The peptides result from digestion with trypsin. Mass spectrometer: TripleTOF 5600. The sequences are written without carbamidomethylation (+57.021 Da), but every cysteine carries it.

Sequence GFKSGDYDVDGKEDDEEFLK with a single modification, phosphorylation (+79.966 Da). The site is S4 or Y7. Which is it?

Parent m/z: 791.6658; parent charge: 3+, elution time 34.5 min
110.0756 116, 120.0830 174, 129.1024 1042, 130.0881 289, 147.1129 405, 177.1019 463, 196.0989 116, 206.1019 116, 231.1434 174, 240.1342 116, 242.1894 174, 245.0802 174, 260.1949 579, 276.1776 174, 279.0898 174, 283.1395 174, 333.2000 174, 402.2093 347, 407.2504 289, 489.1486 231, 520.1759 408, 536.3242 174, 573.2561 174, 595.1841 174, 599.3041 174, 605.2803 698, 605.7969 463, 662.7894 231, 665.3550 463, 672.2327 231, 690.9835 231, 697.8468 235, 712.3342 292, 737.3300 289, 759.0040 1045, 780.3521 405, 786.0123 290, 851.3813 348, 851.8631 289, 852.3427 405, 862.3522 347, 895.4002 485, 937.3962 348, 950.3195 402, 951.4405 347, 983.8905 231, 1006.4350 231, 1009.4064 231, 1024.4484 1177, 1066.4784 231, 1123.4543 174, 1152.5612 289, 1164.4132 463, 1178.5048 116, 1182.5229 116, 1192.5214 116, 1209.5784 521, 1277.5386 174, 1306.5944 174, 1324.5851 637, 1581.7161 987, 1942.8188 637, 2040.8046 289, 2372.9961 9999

For b6 at 672.2327, y14^2+ at 851.3813 and y16^2+ at 937.3962, S4 gives a match and placement on Y7 gives none. S4 bears the modification, and the peptide is GFKS[+79.9663]GDYDVDGKEDDEEFLK.

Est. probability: 0.99
Peaks accounted for: {"1024.4484": "y8", "759.0040": "precursor-H3PO4^3+", "129.1024": "y1-H2O", "605.2803": "y10^2+", "1324.5851": "y11", "1942.8188": "y17-H3PO4", "260.1949": "y2", "1209.5784": "y10", "895.4002": "y7", "177.1019": "a2", "665.3550": "y5", "1164.4132": "b10", "147.1129": "y1", "852.3427": "b8-H3PO4", "950.3195": "b8", "851.3813": "y14^2+", "937.3962": "y16^2+", "402.2093": "b4-H3PO4", "712.3342": "y12^2+", "130.0881": "y1-NH3", "737.3300": "b7-H3PO4", "1152.5612": "y9", "2040.8046": "y17", "662.7894": "y11^2+", "672.2327": "b6", "1006.4350": "y8-H2O", "120.0830": "F immonium", "1123.4543": "b11-H3PO4", "1306.5944": "y11-H2O", "1192.5214": "y10-NH3"}